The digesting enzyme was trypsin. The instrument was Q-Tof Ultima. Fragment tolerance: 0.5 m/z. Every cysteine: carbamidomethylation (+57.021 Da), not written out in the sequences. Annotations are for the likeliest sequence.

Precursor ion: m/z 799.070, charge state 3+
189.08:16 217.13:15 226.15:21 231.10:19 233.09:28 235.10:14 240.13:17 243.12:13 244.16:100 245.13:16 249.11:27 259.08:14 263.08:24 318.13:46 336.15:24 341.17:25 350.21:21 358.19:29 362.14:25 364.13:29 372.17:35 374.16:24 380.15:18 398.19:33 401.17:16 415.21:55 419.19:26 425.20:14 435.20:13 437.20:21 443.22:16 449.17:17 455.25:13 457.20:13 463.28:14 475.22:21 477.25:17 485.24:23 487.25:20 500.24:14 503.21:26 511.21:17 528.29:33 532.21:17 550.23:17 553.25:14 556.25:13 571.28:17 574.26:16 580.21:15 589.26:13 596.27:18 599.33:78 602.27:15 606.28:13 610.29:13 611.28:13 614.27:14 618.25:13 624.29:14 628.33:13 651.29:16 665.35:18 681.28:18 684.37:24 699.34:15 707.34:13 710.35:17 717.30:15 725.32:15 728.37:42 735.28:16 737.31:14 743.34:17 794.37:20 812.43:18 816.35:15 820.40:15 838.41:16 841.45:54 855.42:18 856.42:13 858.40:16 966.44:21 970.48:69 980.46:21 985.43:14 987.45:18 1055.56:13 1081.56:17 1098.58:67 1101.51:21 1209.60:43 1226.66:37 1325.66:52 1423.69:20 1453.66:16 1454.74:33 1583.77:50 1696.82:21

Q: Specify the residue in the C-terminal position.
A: Residue: lysine (K).

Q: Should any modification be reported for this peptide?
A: No, nothing to report.

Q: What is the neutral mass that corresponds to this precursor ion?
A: 2394.188 Da, i.e. (m/z − 1.00728) × 3.

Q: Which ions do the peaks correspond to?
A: 244.16 is y2, 358.19 is y3, 415.21 is y4, 528.29 is y5, 599.33 is y6, 728.37 is y7, 841.45 is y8, 970.48 is y9, 1098.58 is y10, 1226.66 is y11, 1325.66 is y12, 1454.74 is y13, 1583.77 is y14, 1696.82 is y15, 610.29 is y16^3, 980.46 is y17^2, 189.08 is b2, 336.15 is b3, 437.20 is b4, 699.34 is b6, 812.43 is b7, 226.15 is y2-18, 341.17 is y3-17, 398.19 is y4-17, 710.35 is y7-18, 1081.56 is y10-17, 1209.60 is y11-17, 318.13 is b3-18, 419.19 is b4-18, 681.28 is b6-18, 794.37 is b7-18, 550.23 is b5-18 or y10^2

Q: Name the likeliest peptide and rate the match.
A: TSFTMMIEEVQKELEALGNPK 0.99

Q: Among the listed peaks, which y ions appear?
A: y2, y3, y4, y5, y6, y7, y8, y9, y10, y11, y12, y13, y14, y15, y16 and y17.

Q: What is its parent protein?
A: Isochorismatase domain containing 2 (ISOC2, A0A671WEM9), residues 79 to 99.

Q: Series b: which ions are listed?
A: b2, b3, b4, b6 and b7.

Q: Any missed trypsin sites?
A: 1 (after K12).